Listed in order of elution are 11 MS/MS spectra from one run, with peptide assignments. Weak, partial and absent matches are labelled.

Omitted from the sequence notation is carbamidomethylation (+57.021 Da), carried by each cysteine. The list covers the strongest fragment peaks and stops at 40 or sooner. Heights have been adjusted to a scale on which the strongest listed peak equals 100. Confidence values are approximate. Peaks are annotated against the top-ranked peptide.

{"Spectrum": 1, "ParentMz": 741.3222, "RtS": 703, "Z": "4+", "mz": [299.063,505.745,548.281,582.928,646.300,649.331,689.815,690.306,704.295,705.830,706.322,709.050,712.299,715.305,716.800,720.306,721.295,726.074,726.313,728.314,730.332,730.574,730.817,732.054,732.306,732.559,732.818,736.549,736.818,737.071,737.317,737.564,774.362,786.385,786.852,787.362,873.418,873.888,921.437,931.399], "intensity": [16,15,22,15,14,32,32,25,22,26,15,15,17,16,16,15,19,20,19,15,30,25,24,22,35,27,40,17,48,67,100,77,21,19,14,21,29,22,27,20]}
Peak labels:
- 548.281: y5
- 649.331: y6 +T
- 786.385: y7 +H
- 873.418: y8 +S
- 505.745: y9++ +H
- 646.300: y12++ +GSH
- 689.815: y13++ +S
- 786.852: y15++ +GH
- 873.888: y17++ +SS
- 582.928: y17+++
- 931.399: y18++ +D
- 726.313: b20+++
- 715.305: b13-H2O++
- 736.818: precursor-H2O++++
- 737.071: precursor-NH3++++
- 737.317: precursor-NH3++++ 13C
- 737.564: precursor-NH3++++ 13C2
Candidate: (+26)-QGYHHEHSVDSSGHSGSHHSHTTSQGR - speculative, 25% / none of these - fair, 75%
Observed mass: 2961.260 Da

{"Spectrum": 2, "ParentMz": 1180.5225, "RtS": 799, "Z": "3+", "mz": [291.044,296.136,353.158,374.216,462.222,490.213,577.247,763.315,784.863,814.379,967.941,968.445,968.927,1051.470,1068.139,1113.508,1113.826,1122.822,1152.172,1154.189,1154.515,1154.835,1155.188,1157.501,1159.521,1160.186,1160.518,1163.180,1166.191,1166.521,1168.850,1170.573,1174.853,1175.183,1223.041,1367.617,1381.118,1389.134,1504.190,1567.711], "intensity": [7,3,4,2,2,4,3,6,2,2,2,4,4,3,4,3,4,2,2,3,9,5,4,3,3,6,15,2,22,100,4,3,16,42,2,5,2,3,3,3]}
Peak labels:
- 374.216: y3 +QAR
- 814.379: y7
- 1567.711: y15
- 967.941: y18++ +HTE
- 1223.041: y23++
- 296.136: b3 +ASH
- 353.158: b4 +G
- 490.213: b5 +H
- 577.247: b6 +S
- 763.315: b8 +AD
- 462.222: a5
- 968.445: y18++ 13C
Candidate: ASHGHSADSSRQSGTHHTESSSHGQAVSSHEQAR selected as M+2 - fair, 70% / ASHGHSADSSRQ(deam)SGTHHTESSSHGQAVSSHEQAR selected as M+1 - speculative, 15% / none of these - speculative, 15%
Deamidation and a 13C precursor both add about 1 Da.
Organism: Homo sapiens
Observed mass: 3538.546 Da (M+2 peak)

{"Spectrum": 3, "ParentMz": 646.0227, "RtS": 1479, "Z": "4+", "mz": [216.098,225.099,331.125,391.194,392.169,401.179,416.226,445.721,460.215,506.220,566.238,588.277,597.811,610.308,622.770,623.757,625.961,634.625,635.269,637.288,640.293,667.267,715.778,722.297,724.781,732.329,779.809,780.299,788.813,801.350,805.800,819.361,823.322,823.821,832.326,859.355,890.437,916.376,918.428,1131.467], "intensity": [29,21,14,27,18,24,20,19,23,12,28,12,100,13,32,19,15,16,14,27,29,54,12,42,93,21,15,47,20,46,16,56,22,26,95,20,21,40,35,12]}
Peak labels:
- 391.194: y3 +SER
- 506.220: y4 +D
- 635.269: y5 +E
- 722.297: y6 +S
- 859.355: y7 +H
- 916.376: y8 +G
- 1131.467: y10 +SQ
- 566.238: y10++
- 623.757: y11++ +D
- 667.267: y12++ +S
- 724.781: y13++ +D
- 788.813: y14++ +Q
- 832.326: y15++ +S
- 460.215: b4
- 588.277: b5 +Q
- 732.329: b7 +GS
- 819.361: b8 +S
- 918.428: b9 +V
- 715.778: y13-H2O++
- 779.809: y14-H2O++
- 780.299: y14-NH3++
- 823.322: y15-H2O++
- 823.821: y15-NH3++
- 801.350: b8-H2O
- 401.179: b8-H2O++
- 890.437: a9
- 216.098: internal SQ
- 225.099: internal HS
- 331.125: internal SQD
Candidate: TSRN(deam)QGSSVSQDSDSQGHSEDSER - good, 95%
Formula: C96H153N35O49
Precursor error: +2.3 ppm
Organism: Homo sapiens
Observed mass: 2580.062 Da

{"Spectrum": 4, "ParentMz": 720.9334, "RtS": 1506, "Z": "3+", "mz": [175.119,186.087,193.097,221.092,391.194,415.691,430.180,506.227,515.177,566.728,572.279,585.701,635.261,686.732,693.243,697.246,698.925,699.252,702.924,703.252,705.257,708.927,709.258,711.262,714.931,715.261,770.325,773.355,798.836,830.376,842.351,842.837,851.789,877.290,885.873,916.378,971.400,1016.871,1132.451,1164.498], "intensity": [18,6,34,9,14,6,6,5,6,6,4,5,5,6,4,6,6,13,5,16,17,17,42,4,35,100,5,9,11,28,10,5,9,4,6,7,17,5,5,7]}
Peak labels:
- 175.119: y1 +R
- 391.194: y3 +SE
- 506.227: y4 +D
- 635.261: y5 +E
- 430.180: y7++ +HS
- 916.378: y8 +G
- 1132.451: y10 +SE
- 566.728: y10++
- 851.789: y15++
- 1016.871: y19++
- 186.087: b2 +QG
- 877.290: b17-NH3++
- 714.931: precursor-H2O+++
- 715.261: precursor-NH3+++
Candidate: QGSSVSQDSDSEGHSEDSER with a calcium ion in place of two protons (+37.947 Da) (unlocalised) - good, 90%
Organism: Homo sapiens
Observed mass: 2159.778 Da

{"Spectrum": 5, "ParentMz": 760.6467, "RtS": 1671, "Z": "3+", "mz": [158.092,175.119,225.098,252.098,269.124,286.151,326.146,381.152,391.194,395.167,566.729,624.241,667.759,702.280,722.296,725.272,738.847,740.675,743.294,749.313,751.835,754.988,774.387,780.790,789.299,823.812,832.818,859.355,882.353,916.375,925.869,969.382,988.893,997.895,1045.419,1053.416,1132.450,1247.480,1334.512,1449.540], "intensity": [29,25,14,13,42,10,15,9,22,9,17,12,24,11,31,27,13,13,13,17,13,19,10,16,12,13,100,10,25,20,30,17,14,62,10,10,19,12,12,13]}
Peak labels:
- 175.119: y1 +R
- 391.194: y3 +SE
- 722.296: y6 +SED
- 859.355: y7 +H
- 916.375: y8 +G
- 1045.419: y9 +E
- 1132.450: y10 +S
- 566.729: y10++
- 1247.480: y11 +D
- 624.241: y11++
- 1334.512: y12 +S
- 667.759: y12++
- 1449.540: y13 +D
- 725.272: y13++
- 789.299: y14++ +Q
- 832.818: y15++ +S
- 882.353: y16++ +V
- 925.869: y17++ +S
- 969.382: y18++ +S
- 997.895: y19++ +G
- 286.151: b2 +R(cit)Q
- 988.893: b19++
- 1053.416: b20++ +E
- 158.092: y1-NH3
- 780.790: y14-NH3++
- 823.812: y15-H2O++
- 269.124: b2-NH3
- 326.146: b3-NH3
- 225.098: internal HS
Candidate: R(cit)QGSSVSQDSDSEGHSEDSER - good, 90%
Formula: C85H134N30O44
Precursor error: +0.5 ppm
Organism: Homo sapiens
Observed mass: 2278.918 Da

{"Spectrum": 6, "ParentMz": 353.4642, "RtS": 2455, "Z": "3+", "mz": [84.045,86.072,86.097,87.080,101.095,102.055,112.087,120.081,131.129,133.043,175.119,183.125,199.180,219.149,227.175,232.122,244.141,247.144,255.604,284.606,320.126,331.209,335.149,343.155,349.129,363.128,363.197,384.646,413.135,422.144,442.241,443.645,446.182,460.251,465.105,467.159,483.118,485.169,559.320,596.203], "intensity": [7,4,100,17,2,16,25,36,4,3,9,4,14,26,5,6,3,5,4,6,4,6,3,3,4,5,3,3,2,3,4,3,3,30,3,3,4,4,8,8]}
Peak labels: none made
Candidate: not identified
Observed mass: 1057.371 Da

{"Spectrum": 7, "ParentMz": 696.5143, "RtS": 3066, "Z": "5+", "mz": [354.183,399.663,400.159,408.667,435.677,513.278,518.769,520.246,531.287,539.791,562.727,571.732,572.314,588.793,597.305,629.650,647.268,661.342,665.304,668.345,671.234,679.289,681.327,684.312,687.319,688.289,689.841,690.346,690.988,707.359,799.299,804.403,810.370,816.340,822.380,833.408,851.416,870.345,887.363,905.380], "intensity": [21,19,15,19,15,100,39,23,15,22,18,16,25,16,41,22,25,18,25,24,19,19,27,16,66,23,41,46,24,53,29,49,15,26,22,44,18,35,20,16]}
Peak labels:
- 513.278: y5
- 707.359: y7 +GH
- 354.183: y7++
- 661.342: y12++
- 689.841: y13++ +G
- 408.667: b7++
- 887.363: b8 +A
- 681.327: y13-NH3++
- 671.234: b6-NH3
- 799.299: b7-NH3
- 399.663: b7-H2O++
- 400.159: b7-NH3++
- 870.345: b8-NH3
- 435.677: b8-NH3++
- 690.346: y13++ 13C
Candidate: QGSHYDQAQDSSRHSASQEGQ(deam)DTIRGHPGPSR selected as M+1 - tentative, 45% / none of these - tentative, 55%
Observed mass: 3477.535 Da (M+1 peak)

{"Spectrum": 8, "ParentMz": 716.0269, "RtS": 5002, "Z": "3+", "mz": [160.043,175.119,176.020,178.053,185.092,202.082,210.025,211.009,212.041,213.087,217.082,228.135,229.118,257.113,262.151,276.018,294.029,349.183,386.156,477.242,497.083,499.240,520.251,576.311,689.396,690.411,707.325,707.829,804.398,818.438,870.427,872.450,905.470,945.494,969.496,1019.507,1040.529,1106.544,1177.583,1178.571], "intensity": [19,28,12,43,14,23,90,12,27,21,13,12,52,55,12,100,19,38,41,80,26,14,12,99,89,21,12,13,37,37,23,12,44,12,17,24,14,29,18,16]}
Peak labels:
- 175.119: y1 +R
- 262.151: y2 +S
- 349.183: y3 +S
- 477.242: y4 +Q
- 576.311: y5 +V
- 689.396: y6 +L
- 818.438: y7 +E
- 905.470: y8 +S
- 1019.507: y9 +N
- 1106.544: y10 +S
- 1177.583: y11 +A
- 257.113: b2 +(+26)-TE
- 386.156: b3 +E
- 499.240: b4 +L
- 870.427: b7 +NKE
- 969.496: b8 +V
- 1040.529: b9 +A
- 872.450: y16-NH3++
- 229.118: a2
- 202.082: internal SN
- 217.082: internal SE
- 228.135: internal LN
Candidate: (+26)-TEELNKEVASNSELVQSSR - good, 85% / none of these - speculative, 15%
Precursor error: +1.8 ppm
Organism: Homo sapiens
Observed mass: 2145.059 Da

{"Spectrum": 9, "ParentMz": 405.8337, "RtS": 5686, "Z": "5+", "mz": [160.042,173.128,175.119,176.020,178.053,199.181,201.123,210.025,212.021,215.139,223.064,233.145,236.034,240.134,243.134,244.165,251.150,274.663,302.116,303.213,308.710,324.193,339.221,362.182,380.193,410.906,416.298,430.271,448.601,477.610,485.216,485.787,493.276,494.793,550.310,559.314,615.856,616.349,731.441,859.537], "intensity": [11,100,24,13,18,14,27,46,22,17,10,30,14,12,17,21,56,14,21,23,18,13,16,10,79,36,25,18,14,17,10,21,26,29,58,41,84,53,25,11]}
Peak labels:
- 175.119: y1 +R
- 303.213: y2 +K
- 416.298: y3 +I
- 308.710: y5++ +SL
- 731.441: y6 +D
- 859.537: y7 +K
- 430.271: y7++
- 494.793: y8++ +E
- 559.314: y9++ +E
- 615.856: y10++ +L
- 410.906: y10+++
- 448.601: y11+++ +L
- 477.610: y12+++ +S
- 251.150: b2 +LH
- 380.193: b3 +E
- 493.276: b4 +L
- 485.787: y8-H2O++
- 550.310: y9-H2O++
- 362.182: b3-H2O
- 173.128: internal SL-CO
- 201.123: internal SL
- 215.139: internal LT
- 243.134: internal EL
Candidate: LHELTSLLEEKDSLIKR selected as M+1 - firm, 99%
Formula: C89H154N24O29
Organism: Homo sapiens
Observed mass: 2024.132 Da (M+1 peak)

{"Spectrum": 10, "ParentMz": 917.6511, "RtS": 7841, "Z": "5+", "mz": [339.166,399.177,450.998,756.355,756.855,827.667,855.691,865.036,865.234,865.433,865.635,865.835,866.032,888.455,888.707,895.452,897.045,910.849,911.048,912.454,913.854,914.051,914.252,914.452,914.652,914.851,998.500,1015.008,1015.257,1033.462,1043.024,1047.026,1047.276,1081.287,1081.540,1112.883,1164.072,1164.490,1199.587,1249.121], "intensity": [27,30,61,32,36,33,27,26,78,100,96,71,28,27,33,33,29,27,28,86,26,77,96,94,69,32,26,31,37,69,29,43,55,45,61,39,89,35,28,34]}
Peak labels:
- 1033.462: y9
- 1164.490: y10 +M
- 756.355: y13++ +PHL
- 865.036: y38^5
- 399.177: b3 +NFH
- 913.854: precursor-NH3^5
- 756.855: y13++ 13C
- 865.234: y38^5 13C
- 865.433: y38^5 13C2
- 865.635: y38^5 13C3
- 914.051: precursor-NH3^5 13C
- 914.252: precursor-NH3^5 13C2
- 914.452: precursor-NH3^5 13C3
Candidate: NFHQYSVEGGKETLTPSELRDLVTQQLPHLMPSNCGLEEK selected as M+2 - speculative, 30% / NFHQYSVEGGKETLTPSELRDLVTQQ(deam)LPHLMPSNCGLEEK selected as M+1 - speculative, 10% / NFHQ(deam)YSVEGGKETLTPSELRDLVTQQLPHLMPSNCGLEEK selected as M+1 - speculative, 10% / NFHQYSVEGGKETLTPSELRDLVTQ(deam)QLPHLMPSNCGLEEK selected as M+1 - speculative, 10% / none of these - tentative, 40%
Deamidation and a 13C precursor both add about 1 Da.
Observed mass: 4583.219 Da (M+2 peak)

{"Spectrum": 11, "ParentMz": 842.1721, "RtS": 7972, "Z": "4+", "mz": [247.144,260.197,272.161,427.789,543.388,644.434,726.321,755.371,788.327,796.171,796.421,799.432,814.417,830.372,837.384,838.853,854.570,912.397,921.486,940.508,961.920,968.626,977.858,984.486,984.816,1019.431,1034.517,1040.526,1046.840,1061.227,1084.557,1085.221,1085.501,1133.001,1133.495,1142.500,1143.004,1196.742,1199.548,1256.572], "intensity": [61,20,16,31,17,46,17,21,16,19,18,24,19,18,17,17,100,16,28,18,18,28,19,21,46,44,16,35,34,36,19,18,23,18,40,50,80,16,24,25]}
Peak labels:
- 260.197: y2 +LK
- 543.388: y5 +GII
- 644.434: y6 +T
- 854.570: y8 +PL
- 427.789: y8++
- 968.626: y9 +N
- 1196.742: y11 +DI
- 1040.526: y28+++
- 247.144: b2 +FV
- 1085.501: b19++
- 1143.004: b20++ +D
- 1199.548: b21++ +I
- 1256.572: b22++ +N
- 838.853: b15-NH3++
- 272.161: internal SAI
Candidate: FVSAIEGMHPN(deam)QEDHETFVDINPLTGIILK - tentative, 55% / FVSAIEGMHPNQ(deam)EDHETFVDINPLTGIILK - speculative, 10% / none of these - speculative, 35%
Localization is not certain.
Observed mass: 3364.659 Da

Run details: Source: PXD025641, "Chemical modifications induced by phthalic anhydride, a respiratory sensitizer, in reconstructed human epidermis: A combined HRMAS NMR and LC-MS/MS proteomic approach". The biological source of the sample is Homo sapiens. Proteins were cut into peptides with trypsin. The mass spectrometer used for acquisition was Q Exactive HF.